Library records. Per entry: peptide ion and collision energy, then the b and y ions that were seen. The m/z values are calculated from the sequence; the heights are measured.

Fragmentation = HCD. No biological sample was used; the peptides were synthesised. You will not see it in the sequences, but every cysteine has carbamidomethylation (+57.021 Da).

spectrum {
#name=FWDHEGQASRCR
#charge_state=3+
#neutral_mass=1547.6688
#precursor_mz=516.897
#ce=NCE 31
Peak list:
[175.119, 2] "y1"
[289.645, 1] "y4++"
[325.164, 1] "y5++"
[334.155, 8] "b2"
[335.150, 2] "y2"
[389.193, 1] "y6++"
[417.704, 13] "y7++"
[449.182, 2] "b3"
[482.225, 15] "y8++"
[550.754, 67] "y9++"
[586.241, 1] "b4"
[608.268, 100] "y10++"
[649.320, 1] "y5"
[687.786, 1] "b11++"
[701.307, 27] "y11++"
[715.283, 1] "b5"
[834.400, 1] "y7"
[900.363, 1] "b7"
[963.443, 1] "y8"
[1058.433, 1] "b9"
}

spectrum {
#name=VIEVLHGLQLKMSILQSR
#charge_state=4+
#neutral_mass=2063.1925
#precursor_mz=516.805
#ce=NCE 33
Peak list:
[175.119, 32] "y1"
[213.160, 35] "b2"
[262.151, 14] "y2"
[342.202, 20] "b3"
[390.210, 28] "y3"
[481.776, 14] "y8++"
[503.294, 49] "y4"
[504.289, 50] "y13+++"
[538.318, 6] "y9++"
[541.984, 12] "y14+++"
[575.006, 15] "y15+++"
[602.348, 3] "y10++"
[616.378, 29] "y5"
[618.021, 25] "y16+++"
[655.715, 14] "y17+++"
[687.400, 54] "y12++"
[703.410, 95] "y6"
[755.930, 72] "y13++"
[812.472, 26] "y14++"
[834.450, 100] "y7"
[862.006, 15] "y15++"
[926.527, 4] "y16++"
[962.545, 28] "y8"
[1075.629, 13] "y9"
[1203.688, 5] "y10"
}

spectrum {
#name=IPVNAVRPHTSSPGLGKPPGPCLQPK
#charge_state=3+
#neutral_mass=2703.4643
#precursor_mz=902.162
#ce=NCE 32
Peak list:
[147.113, 6] "y1"
[211.144, 15] "b2"
[244.166, 39] "y2"
[310.213, 3] "b3"
[372.224, 2] "y3"
[424.255, 2] "b4"
[424.261, 2] "b8++"
[448.737, 9] "y8++"
[492.791, 2] "b9++"
[495.293, 3] "b5"
[497.263, 45] "y9++"
[589.821, 2] "y11++"
[630.346, 5] "b12++"
[707.383, 14] "b14++"
[723.400, 7] "y14++"
[742.392, 5] "y6"
[750.462, 8] "b7"
[763.926, 8] "b15++"
[766.916, 2] "y15++"
[792.436, 4] "b16++"
[799.413, 12] "y7"
[810.432, 3] "y16++"
[856.484, 18] "b17++"
[896.466, 28] "y8"
[905.010, 6] "b18++"
[984.574, 5] "b9"
[993.519, 100] "y9"
[1105.597, 2] "y21++"
[1121.614, 3] "y10"
[1167.131, 3] "b23++"
[1172.653, 3] "b11"
[1178.635, 8] "y11"
[1198.137, 3] "y23++"
[1231.160, 4] "b24++"
[1247.671, 3] "y24++"
[1259.686, 10] "b12"
[1445.793, 4] "y14"
[1526.844, 2] "b15"
[1583.865, 3] "b16"
[1711.960, 8] "b17"
}

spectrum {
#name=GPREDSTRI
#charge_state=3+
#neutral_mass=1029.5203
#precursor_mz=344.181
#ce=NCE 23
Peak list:
[132.102, 4] "y1"
[155.081, 7] "b2"
[156.095, 4] "b3++"
[195.129, 2] "y3++"
[220.616, 8] "b4++"
[238.645, 7] "y4++"
[278.130, 34] "b5++"
[288.203, 21] "y2"
[311.183, 9] "b3"
[321.646, 9] "b6++"
[389.251, 81] "y3"
[438.730, 100] "y7++"
[450.220, 11] "b8++"
[476.283, 95] "y4"
[487.257, 51] "y8++"
[555.252, 21] "b5"
[591.310, 19] "y5"
[642.284, 3] "b6"
[720.352, 2] "y6"
}

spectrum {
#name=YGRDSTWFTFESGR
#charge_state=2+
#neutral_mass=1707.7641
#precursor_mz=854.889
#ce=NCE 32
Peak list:
[175.119, 49] "y1"
[221.092, 10] "b2"
[232.140, 10] "y2"
[319.172, 100] "y3"
[377.193, 33] "b3"
[448.215, 21] "y4"
[492.220, 56] "b4"
[579.252, 10] "b5"
[595.283, 23] "y5"
[680.300, 13] "b6"
[696.331, 56] "y6"
[744.847, 15] "y12++"
[773.358, 16] "y13++"
[843.400, 69] "y7"
[866.379, 22] "b7"
[1013.448, 29] "b8"
[1029.479, 65] "y8"
[1114.495, 23] "b9"
[1130.526, 35] "y9"
[1217.559, 69] "y10"
[1261.564, 18] "b10"
[1332.585, 49] "y11"
[1390.606, 56] "b11"
[1477.638, 7] "b12"
[1534.660, 21] "b13"
}

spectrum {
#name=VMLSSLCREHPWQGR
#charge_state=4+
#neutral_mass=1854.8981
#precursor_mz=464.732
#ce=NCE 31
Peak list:
[175.119, 4] "y1"
[231.116, 12] "b2"
[232.140, 2] "y2"
[273.643, 1] "y4++"
[322.169, 51] "y5++"
[360.199, 12] "y3"
[390.699, 1] "y6++"
[446.888, 1] "y10+++"
[475.898, 6] "y11+++"
[499.576, 1] "b12+++"
[504.909, 22] "y12+++"
[533.271, 2] "y8++"
[542.604, 60] "y13+++"
[546.278, 16] "y4"
[586.284, 19] "y14+++"
[613.286, 9] "y9++"
[643.331, 32] "y5"
[669.828, 9] "y10++"
[713.344, 37] "y11++"
[748.860, 7] "b12++"
[756.860, 100] "y12++"
[780.390, 2] "y6"
[813.402, 17] "y13++"
[909.433, 1] "y7"
[1076.523, 1] "b9"
}

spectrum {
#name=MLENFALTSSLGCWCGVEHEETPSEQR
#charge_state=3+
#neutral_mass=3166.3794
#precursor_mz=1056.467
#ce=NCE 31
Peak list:
[175.119, 25] "y1"
[245.132, 58] "b2"
[303.178, 49] "y2"
[374.174, 20] "b3"
[432.220, 10] "y3"
[488.217, 12] "b4"
[488.223, 12] "y8++"
[616.305, 100] "y5"
[635.286, 19] "b5"
[699.318, 14] "y12++"
[706.323, 14] "b6"
[717.353, 48] "y6"
[819.407, 14] "b7"
[846.395, 37] "y7"
[872.373, 11] "y14++"
[952.389, 21] "y15++"
[975.438, 27] "y8"
[980.899, 43] "y16++"
[1037.441, 28] "y17++"
[1080.957, 17] "y18++"
[1112.497, 64] "y9"
[1124.473, 41] "y19++"
[1174.997, 56] "y20++"
[1231.539, 30] "y21++"
[1241.539, 43] "y10"
[1267.058, 34] "y22++"
[1340.592, 17] "y23++"
[1340.608, 17] "y11"
[1397.613, 53] "y24++"
[1397.629, 53] "y12"
[1557.660, 33] "y13"
[1743.739, 9] "y14"
[1960.791, 16] "y16"
}

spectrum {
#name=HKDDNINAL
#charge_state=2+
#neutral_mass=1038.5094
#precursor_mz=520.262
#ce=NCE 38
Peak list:
[132.102, 54] "y1"
[203.139, 48] "y2"
[248.611, 3] "b4++"
[266.161, 34] "b2"
[305.633, 10] "b5++"
[317.182, 5] "y3"
[362.175, 11] "b6++"
[381.188, 8] "b3"
[419.196, 13] "b7++"
[454.715, 10] "b8++"
[496.215, 32] "b4"
[610.258, 100] "b5"
[723.342, 44] "b6"
[837.385, 18] "b7"
[908.422, 4] "b8"
}

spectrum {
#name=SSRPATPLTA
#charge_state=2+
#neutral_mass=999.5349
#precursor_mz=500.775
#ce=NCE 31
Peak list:
[191.103, 63] "y2"
[300.659, 3] "b6++"
[331.172, 8] "b3"
[349.185, 25] "b7++"
[401.239, 9] "y4"
[405.727, 9] "b8++"
[456.251, 16] "b9++"
[499.262, 5] "b5"
[573.324, 2] "y6"
[600.310, 87] "b6"
[810.447, 100] "b8"
[911.495, 3] "b9"
}